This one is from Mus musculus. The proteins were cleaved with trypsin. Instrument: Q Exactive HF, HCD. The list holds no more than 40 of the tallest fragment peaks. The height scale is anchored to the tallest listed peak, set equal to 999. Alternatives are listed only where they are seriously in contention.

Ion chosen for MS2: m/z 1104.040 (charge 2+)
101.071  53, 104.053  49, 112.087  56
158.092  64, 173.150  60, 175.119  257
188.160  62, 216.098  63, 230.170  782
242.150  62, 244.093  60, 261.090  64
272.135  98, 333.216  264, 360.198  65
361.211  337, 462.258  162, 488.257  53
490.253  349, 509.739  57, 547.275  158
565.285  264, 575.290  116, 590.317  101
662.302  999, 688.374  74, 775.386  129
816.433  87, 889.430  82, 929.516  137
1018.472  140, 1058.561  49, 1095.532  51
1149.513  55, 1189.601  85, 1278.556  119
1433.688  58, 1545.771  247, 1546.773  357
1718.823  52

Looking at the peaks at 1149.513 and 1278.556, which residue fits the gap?
The two peaks differ by 129.043; this matches glutamate (E), residue mass 129.043.

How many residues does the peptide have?
Number of residues: 17.

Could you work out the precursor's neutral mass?
2206.065 Da, where the mass equals 2 times (m/z − 1.00728).

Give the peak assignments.
b4 662.302
tag ion 230.170
y13 13C 1546.773
b2 490.253
b1 361.211
a1 333.216
y1 175.119
y13 1545.771
a2 462.258
b3 547.275
b7 1018.472
y8 929.516
b5 775.386
b9 1278.556
y5 575.290
y2-NH3 272.135
y7 816.433
y10 1189.601
b6 889.430
y6 688.374
y3 360.198
y1-NH3 158.092
int(EM) 261.090
int(SQ) 216.098
int(IQ) 242.150
int(NE) 244.093
immonium R-NH3 112.087
b8 1149.513
immonium Q 101.071
y4 488.257
parent-NH3++ 1095.532
immonium M 104.053
y9 1058.561

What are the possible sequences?
1. [TMT6plex]-MEGDLNEMEIQLSQANR (confidence 99%)